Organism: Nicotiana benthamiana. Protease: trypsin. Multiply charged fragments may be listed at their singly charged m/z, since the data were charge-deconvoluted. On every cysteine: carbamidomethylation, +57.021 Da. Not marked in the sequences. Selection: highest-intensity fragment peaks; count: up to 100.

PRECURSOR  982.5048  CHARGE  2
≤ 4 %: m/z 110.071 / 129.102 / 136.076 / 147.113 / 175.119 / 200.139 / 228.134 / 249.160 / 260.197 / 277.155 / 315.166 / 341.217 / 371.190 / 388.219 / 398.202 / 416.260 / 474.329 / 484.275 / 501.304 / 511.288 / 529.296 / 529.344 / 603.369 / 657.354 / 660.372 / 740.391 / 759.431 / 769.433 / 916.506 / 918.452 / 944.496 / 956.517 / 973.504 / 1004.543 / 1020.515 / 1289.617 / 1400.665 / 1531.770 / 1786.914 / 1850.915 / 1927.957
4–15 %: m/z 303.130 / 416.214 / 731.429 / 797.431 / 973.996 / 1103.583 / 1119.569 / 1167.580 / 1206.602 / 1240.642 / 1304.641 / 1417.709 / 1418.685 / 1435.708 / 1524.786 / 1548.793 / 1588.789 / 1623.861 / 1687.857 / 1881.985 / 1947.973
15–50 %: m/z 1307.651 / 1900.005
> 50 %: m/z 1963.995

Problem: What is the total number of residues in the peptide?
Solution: 18 residues.

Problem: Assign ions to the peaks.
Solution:
147.113,y1
260.197,y2
474.329,y4
603.369,y5
731.429,y7
1004.543,y9
1119.569,y10
1206.602,y11
1307.651,y12
1435.708,y13
1548.793,y14
303.130,b3
416.214,b4
529.296,b5
657.354,b6
129.102,y1-18
1417.709,y13-18
1418.685,y13-17
1531.770,y14-17
398.202,b4-18
511.288,b5-18
740.391,b7-18
388.219,a4
501.304,a5
973.504,prec-18^2
973.996,prec-17^2
1963.995,prec
315.166,SNL internal
341.217,NLL internal
371.190,LGAE internal

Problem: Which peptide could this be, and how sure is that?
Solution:
1) TSNLLQTSDCLGAETLIK (confidence 99%)

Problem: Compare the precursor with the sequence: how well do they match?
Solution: Theoretical m/z 982.5039; mass error +0.9 ppm.